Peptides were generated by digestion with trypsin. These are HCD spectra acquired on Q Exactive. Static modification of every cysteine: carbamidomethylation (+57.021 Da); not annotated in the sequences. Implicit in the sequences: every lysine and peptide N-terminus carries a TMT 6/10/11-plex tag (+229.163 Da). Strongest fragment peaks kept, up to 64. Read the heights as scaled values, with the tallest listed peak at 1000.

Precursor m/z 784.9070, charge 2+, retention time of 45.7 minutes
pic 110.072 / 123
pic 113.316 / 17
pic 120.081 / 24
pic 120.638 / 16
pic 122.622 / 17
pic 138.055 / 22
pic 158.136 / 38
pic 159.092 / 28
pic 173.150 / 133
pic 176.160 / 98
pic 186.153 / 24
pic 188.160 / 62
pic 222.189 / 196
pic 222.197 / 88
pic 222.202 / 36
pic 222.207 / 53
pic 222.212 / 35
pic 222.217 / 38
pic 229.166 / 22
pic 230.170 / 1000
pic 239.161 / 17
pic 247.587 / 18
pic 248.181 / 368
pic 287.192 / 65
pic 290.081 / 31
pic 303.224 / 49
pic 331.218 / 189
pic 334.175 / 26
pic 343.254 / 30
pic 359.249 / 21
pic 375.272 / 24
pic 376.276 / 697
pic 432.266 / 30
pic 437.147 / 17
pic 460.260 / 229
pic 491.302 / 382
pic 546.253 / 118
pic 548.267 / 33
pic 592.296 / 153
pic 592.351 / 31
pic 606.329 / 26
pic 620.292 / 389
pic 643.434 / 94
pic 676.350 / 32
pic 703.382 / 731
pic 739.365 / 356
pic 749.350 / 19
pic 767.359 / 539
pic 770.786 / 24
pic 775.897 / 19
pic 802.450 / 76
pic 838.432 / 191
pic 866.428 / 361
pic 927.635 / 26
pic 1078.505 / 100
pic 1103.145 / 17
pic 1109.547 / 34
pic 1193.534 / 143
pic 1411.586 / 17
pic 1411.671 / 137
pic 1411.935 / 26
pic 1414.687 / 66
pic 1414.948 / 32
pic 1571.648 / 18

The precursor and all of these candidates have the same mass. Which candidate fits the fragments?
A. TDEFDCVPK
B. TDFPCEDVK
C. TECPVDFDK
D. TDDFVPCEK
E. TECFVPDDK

E, sequence TECFVPDDK. Matched b and y ions stand at 3 for A, 3 for B, 8 for C, 3 for D and 13 for E.

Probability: 99%
Peak identities:
376.276 → y1+
491.302 → y2+
606.329 → y3+
703.382 → y4+
802.450 → y5+
1109.547 → y7+
331.218 → b1+
460.260 → b2+
620.292 → b3+
767.359 → b4+
866.428 → b5+
1078.505 → b7+
1193.534 → b8+
359.249 → y1-NH3+
749.350 → b4-H2O+
303.224 → a1+
432.266 → a2+
592.296 → a3+
739.365 → a4+
838.432 → a5+
775.897 → p-H2O++
290.081 → int(EC)
437.147 → int(ECF)
120.081 → Imm-F
230.170 → cleaved tag